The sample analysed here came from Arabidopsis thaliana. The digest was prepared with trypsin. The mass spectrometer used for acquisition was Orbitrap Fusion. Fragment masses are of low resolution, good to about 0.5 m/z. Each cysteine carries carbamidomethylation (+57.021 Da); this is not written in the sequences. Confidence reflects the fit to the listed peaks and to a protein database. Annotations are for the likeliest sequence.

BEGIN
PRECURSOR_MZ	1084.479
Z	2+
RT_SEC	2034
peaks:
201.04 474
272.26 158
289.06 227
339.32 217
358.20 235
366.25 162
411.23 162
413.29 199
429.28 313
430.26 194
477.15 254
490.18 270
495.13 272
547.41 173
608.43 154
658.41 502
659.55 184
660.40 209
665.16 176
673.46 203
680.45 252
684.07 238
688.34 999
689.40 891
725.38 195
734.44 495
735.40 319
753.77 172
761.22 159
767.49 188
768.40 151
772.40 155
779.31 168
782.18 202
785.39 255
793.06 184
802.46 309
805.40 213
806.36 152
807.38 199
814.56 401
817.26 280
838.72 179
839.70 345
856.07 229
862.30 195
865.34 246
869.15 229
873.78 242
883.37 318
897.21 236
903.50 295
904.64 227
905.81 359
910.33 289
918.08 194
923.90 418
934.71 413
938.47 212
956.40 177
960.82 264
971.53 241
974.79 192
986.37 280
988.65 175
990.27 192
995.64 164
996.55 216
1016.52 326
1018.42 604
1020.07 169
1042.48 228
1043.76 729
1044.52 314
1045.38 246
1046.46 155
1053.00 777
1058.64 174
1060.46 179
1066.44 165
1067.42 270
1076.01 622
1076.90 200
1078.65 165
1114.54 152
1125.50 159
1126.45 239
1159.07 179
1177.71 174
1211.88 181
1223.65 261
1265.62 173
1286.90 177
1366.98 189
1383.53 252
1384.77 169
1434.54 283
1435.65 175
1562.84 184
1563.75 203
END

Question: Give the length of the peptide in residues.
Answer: The peptide is 18 residues long.

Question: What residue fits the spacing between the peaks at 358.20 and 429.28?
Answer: Taking the difference yields 71.08, in agreement with alanine (A), residue mass 71.04.

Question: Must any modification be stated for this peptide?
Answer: Yes (oxidation on M12).

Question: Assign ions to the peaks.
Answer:
m/z 201.04: a2
m/z 905.81: y15++
m/z 429.28: b4
m/z 490.18: y4
m/z 1223.65: y10
m/z 785.39: b7
m/z 1383.53: y11
m/z 358.20: b3
m/z 1563.75: b13
m/z 767.49: b7-H2O
m/z 1020.07: y17++
m/z 995.64: y8
m/z 411.23: b4-H2O

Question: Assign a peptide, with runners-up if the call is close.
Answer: EVEAIKDCVEEM[Oxidation]NDTVDR
Estimated confidence: 99%
Close rivals: -